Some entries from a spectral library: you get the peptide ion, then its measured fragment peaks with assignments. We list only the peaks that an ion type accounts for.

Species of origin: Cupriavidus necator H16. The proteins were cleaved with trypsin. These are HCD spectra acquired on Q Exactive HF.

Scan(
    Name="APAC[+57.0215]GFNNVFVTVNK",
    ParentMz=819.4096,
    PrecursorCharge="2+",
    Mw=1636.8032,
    peak_mz=[120.081, 129.102, 130.086, 141.102, 147.113, 169.097, 201.123, 240.134, 244.129, 261.156, 329.128, 360.224, 372.170, 400.165, 461.272, 560.342, 707.409, 783.891, 806.478, 832.338, 914.382, 920.521, 931.409, 1034.564, 1061.448, 1078.474, 1177.543, 1181.639, 1238.654, 1260.588, 1398.684, 1469.725],
    abundance=[317, 430, 140, 625, 243, 769, 128, 355, 220, 999, 257, 313, 123, 204, 908, 337, 553, 512, 145, 188, 163, 193, 425, 330, 100, 194, 105, 155, 496, 106, 331, 363],
    ann=["imm. F", "y1-H2O", "y1-NH3", "a2", "y1", "b2", "internal VT", "b3", "y2-NH3", "y2", "internal PAC[+57.0215]", "y3", "a4", "b4", "y4", "y5", "y6", "y14^2", "y7", "b8", "b9-NH3", "y8", "b9", "y9", "b10-NH3", "b10", "b11", "y10", "y11", "b12-H2O", "y12", "y13"]
)
Assignment confidence: 99%

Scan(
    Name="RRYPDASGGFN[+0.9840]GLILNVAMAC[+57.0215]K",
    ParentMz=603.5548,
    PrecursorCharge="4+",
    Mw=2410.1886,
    peak_mz=[186.124, 199.181, 214.119, 227.175, 228.134, 285.156, 289.133, 307.143, 341.218, 344.680, 378.180, 480.736, 509.221, 554.271, 580.258, 611.319, 611.783, 640.294, 679.326, 688.351, 696.836, 753.378, 776.341, 793.369, 809.920, 866.942, 889.427, 906.453, 951.994, 952.499, 1019.536],
    abundance=[37, 75, 29, 55, 88, 32, 25, 159, 23, 47, 138, 44, 163, 56, 345, 37, 253, 689, 121, 35, 999, 495, 43, 309, 97, 183, 47, 203, 21, 27, 38],
    ann=["internal NV-CO", "internal LI-CO", "internal NV", "internal LI", "internal LN", "internal NVA", "y2-H2O", "y2", "internal ILN", "b5^2", "y3", "b9^2", "y4", "b10^2", "y5", "b17^3", "b11^2", "b12^2", "y6", "b5", "b13^2", "b14^2", "y7-NH3", "y7", "b15^2", "b16^2", "y8-NH3", "y8", "b18^2", "b18^2 isotope", "y9"]
)
Assignment confidence: 99%

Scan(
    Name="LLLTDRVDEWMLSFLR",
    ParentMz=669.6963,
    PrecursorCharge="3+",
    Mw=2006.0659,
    peak_mz=[159.092, 175.119, 199.181, 215.140, 227.175, 271.177, 288.203, 435.271, 522.304, 635.388, 726.377, 766.428, 783.890, 825.412, 834.414, 881.950, 890.956, 926.531, 938.496, 947.499, 952.503, 1055.573, 1081.552, 1196.586, 1241.653, 1295.649, 1372.698, 1373.697],
    abundance=[164, 97, 512, 18, 249, 23, 20, 47, 212, 264, 70, 134, 50, 16, 312, 66, 999, 34, 19, 170, 44, 158, 53, 24, 82, 18, 32, 34],
    ann=["imm. W", "y1", "a2", "internal LT", "b2", "y2-NH3", "y2", "y3", "y4", "y5", "y11^2", "y6", "y12^2", "y13-H2O^2", "y13^2", "y14-H2O^2", "y14^2", "b8", "y15-H2O^2", "y15^2", "y7", "b9", "y8", "y9", "b10", "y10", "b11", "b11 isotope"]
)
Assignment confidence: 99%

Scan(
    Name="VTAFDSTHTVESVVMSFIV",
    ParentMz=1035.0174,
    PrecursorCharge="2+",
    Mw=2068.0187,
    peak_mz=[187.108, 201.124, 207.113, 231.170, 233.165, 235.108, 254.150, 261.160, 348.138, 348.192, 366.148, 479.232, 594.780, 629.291, 638.297, 678.825, 687.830, 728.362, 737.366, 837.395, 859.393, 960.443, 1041.499, 1059.511, 1188.554, 1257.575, 1275.585, 1356.645, 1374.654, 1473.723, 1604.761, 1673.786],
    abundance=[110, 108, 96, 282, 213, 208, 92, 198, 177, 144, 153, 87, 149, 999, 487, 729, 309, 85, 248, 92, 106, 158, 120, 247, 318, 466, 351, 546, 659, 573, 144, 236],
    ann=["internal SV", "b2", "internal SF-CO", "y2", "internal FI-CO", "internal SF", "b3-H2O", "internal FI", "internal MSF-H2O", "internal SFI", "internal MSF", "internal MSFI", "b11^2", "b12-H2O^2", "b12^2", "b13-H2O^2", "b13^2", "b14-H2O^2", "b14^2", "b16-H2O^2", "b8", "b9", "b10-H2O", "b10", "b11", "b12-H2O", "b12", "b13-H2O", "b13", "b14", "b15", "b16-H2O"]
)
Assignment confidence: 99%

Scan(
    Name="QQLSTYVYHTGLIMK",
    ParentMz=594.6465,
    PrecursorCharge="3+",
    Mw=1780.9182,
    peak_mz=[129.102, 130.086, 136.076, 147.113, 239.114, 240.098, 278.153, 588.644, 612.826, 662.390, 687.348, 706.866, 799.450, 962.514],
    abundance=[739, 532, 999, 960, 253, 742, 427, 313, 259, 431, 348, 382, 427, 532],
    ann=["y1-H2O", "y1-NH3", "imm. Y", "y1", "b2-H2O", "b2-NH3", "y2", "parent-H2O^3", "y10^2", "y6", "b12-H2O^2", "y12^2", "y7", "y8"]
)
Assignment confidence: 99%